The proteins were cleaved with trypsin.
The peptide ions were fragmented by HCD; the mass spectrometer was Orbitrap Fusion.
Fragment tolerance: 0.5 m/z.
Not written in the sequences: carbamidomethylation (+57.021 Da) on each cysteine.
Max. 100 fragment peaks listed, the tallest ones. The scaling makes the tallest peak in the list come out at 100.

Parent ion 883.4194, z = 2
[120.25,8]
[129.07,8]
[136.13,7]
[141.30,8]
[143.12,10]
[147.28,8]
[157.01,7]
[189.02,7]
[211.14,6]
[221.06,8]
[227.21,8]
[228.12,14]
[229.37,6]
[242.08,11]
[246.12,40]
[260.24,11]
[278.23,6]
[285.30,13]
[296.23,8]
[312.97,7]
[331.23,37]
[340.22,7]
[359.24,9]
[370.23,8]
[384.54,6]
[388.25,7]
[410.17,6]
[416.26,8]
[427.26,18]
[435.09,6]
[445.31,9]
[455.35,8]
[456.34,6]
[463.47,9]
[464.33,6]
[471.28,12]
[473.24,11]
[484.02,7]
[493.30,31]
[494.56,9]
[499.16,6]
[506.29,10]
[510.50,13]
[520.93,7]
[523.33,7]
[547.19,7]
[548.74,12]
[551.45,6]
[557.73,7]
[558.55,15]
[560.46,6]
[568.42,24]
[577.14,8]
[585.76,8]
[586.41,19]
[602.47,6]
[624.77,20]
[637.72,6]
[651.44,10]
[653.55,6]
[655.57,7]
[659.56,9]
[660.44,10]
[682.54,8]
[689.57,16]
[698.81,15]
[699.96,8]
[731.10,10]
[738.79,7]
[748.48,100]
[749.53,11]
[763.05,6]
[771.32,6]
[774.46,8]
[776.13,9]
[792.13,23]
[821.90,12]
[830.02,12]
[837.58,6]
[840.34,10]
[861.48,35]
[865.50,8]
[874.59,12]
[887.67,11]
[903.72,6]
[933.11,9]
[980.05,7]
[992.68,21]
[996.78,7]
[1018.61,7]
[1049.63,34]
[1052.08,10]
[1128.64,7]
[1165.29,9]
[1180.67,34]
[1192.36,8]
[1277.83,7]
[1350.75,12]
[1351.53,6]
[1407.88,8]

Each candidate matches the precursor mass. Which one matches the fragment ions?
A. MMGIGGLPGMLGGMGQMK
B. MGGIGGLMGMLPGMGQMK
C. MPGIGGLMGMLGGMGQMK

Final answer: B, MGGIGGLMGMLPGMGQMK.

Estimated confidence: near certain
Explained peaks: 147.28 -> y1 | 228.12 -> b3-H2O | 246.12 -> b3 | 260.24 -> y2-H2O | 278.23 -> y2 | 331.23 -> a4 | 359.24 -> b4 | 416.26 -> b5 | 445.31 -> a6 or y4-H2O | 455.35 -> b6-H2O | 463.47 -> y4 | 473.24 -> b6 | 568.42 -> b7-H2O | 586.41 -> b7 | 651.44 -> y6 | 748.48 -> y7 | 749.53 -> y7 13C | 774.46 -> b9 | 861.48 -> y8 | 874.59 -> parent-H2O++ | 992.68 -> y9 | 1018.61 -> b11 | 1049.63 -> y10 | 1180.67 -> y11 | 1350.75 -> y13 | 1407.88 -> y14